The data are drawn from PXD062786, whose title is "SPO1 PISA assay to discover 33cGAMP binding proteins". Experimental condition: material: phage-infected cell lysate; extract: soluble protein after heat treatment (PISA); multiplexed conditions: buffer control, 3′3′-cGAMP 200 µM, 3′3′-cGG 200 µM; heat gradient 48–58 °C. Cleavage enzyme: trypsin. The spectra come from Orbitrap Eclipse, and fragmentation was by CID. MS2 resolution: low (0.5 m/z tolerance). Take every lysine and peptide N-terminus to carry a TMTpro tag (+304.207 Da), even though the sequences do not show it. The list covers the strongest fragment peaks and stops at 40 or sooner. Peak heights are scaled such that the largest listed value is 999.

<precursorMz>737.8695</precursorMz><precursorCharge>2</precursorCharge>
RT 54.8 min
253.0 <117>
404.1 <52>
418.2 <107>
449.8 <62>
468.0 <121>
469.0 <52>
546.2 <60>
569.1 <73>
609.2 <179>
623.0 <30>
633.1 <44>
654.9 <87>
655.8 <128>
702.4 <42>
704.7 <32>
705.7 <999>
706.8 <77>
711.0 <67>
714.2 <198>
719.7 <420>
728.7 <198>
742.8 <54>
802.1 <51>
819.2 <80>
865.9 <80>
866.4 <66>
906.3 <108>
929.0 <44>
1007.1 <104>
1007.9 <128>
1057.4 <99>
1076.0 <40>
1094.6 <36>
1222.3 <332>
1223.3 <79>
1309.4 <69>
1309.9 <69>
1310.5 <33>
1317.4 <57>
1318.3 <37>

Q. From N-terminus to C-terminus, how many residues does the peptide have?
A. Residue count: 12.

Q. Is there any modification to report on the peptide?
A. Yes. On the peptide: oxidation on M12.

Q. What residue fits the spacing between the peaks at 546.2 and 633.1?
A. gap=86.9; residue=serine (S); residue mass=87.0

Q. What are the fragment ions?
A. 253.0: y2 +SM(+15.99), 468.0: y4 +SQ, 569.1: y5 +T, 1057.4: y11, 418.2: b1 +L, 546.2: b3 +GA, 633.1: b4 +S, 819.2: b6 +VS, 906.3: b7 +S, 1094.6: b9 +TS, 1222.3: b10 +Q, 1309.4: b11 +S, 714.2: b5-H2O, 728.7: p-H2O^2+, 469.0: y4 iso1, 1223.3: b10 iso1

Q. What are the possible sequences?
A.
  LGASVSSTSQSM(+15.99)	0.99

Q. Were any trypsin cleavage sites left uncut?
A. It has none.

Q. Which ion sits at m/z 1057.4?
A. The ion at m/z 1057.4 is y11, corresponding to the last 11 residues (GASVSSTSQSM), charge 1+.

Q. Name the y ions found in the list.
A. y2, y4, y5 and y11.